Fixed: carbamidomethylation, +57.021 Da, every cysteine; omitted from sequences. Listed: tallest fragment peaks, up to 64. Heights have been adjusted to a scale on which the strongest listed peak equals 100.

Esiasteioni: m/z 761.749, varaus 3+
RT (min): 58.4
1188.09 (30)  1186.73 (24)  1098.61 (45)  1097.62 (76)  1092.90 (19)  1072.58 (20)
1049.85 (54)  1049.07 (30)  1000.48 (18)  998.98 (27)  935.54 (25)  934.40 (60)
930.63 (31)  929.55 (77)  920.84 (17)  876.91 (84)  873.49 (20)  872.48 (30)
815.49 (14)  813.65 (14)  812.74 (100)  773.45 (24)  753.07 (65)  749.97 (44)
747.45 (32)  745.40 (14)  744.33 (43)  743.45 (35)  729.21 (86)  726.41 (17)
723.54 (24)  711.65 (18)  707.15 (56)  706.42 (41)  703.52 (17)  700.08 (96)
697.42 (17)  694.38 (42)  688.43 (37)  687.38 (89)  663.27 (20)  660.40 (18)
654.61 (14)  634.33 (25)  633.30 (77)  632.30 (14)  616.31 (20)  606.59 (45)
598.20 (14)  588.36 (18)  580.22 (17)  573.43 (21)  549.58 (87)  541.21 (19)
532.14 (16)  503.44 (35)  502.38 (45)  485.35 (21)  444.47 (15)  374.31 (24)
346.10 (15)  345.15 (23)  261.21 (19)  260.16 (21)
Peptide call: VSTEDKIVSINPANKNEVIGR
How sure: 99%
PTMs: none | Formula: C97H167N29O34 | Calculated mass: 2282.2230 Da | Intensity explained: 56% | Bond coverage: 18 of 20 | Source protein: 1-pyrroline-5-carboxylate dehydrogenase (rocA, A0A7V9ZA40) | Position in protein: 46-66 | Neutral mass: 2282.225 Da | Order not shown by the fragments: I19-R21
What each peak is: 260.16 a3, 345.15 y3, 444.47 y4, 532.14 b5, 549.58 y10^2, 573.43 y5, 606.59 y11^2, 632.30 a6, 660.40 b6, 663.27 y12^2, 687.38 y6, 688.43 y6 M+1, 700.08 y19^3, 706.42 y13^2, 773.45 b7, 812.74 y15^2, 815.49 y7, 872.48 b8, 873.49 b8 M+1, 876.91 y16^2, 920.84 b17^2, 929.55 y8, 930.63 y8 M+1, 934.40 y17^2, 998.98 y18^2, 1000.48 y9, 1049.07 y19^2, 1072.58 b10, 1092.90 y20^2, 1097.62 y10, 1098.61 y10 M+1, 1186.73 b11

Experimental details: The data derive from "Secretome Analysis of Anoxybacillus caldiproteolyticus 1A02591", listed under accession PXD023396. The sample originates from Thermaerobacillus caldiproteolyticus. Sample conditions: strain: 1A02591; material: culture supernatant (secretome); medium: casein medium (0.3% casein, 0.2% yeast extract, artificial seawater, pH 7.5); time: 12 h growth at 55°C; extract: TCA/acetone precipitated proteins, trypsin digest; genome: JAEILW000000000. Enzymatic digestion was performed using trypsin. How were the spectra acquired? On LTQ Orbitrap Elite, using CID. Expect fragment mass errors of up to 0.5 m/z.